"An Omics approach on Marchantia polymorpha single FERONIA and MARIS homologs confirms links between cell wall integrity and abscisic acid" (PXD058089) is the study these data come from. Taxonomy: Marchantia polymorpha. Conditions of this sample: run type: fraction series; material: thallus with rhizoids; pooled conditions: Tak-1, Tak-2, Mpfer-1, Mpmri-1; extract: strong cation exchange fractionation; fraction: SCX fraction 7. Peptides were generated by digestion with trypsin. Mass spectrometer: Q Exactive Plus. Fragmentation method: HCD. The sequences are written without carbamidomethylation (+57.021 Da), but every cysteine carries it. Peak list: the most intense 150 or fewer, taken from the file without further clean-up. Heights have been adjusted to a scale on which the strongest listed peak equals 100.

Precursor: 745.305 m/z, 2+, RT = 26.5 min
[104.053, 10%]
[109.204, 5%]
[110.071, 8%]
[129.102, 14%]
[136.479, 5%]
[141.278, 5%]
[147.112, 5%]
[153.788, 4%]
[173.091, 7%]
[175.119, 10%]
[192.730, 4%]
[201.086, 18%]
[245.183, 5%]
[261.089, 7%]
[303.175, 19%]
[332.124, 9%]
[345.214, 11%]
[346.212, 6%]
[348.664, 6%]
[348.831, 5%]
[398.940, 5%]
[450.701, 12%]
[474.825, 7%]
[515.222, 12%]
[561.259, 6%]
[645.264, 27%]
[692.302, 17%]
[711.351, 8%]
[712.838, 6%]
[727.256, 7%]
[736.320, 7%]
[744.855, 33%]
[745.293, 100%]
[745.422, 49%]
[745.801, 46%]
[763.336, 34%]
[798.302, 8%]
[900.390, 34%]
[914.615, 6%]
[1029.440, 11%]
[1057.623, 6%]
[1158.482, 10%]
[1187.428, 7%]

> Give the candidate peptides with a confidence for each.
AEMEEHAMEEQR, confident, 99%

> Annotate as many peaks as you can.
104.053,immonium M
110.071,immonium H
173.091,a2
175.119,y1
201.086,b2
261.089,int(EM)
303.175,y2
332.124,b3
450.701,y7(2+)
515.222,y8(2+)
561.259,y4
645.264,y10(2+)
692.302,y5
763.336,y6
798.302,b7
900.390,y7
1029.440,y8
1158.482,y9
1187.428,b10

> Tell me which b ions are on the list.
b2, b3, b7 and b10.

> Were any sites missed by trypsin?
No site was missed.

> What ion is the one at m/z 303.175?
m/z 303.175 is y2: the last 2 residues (QR), charge 1+.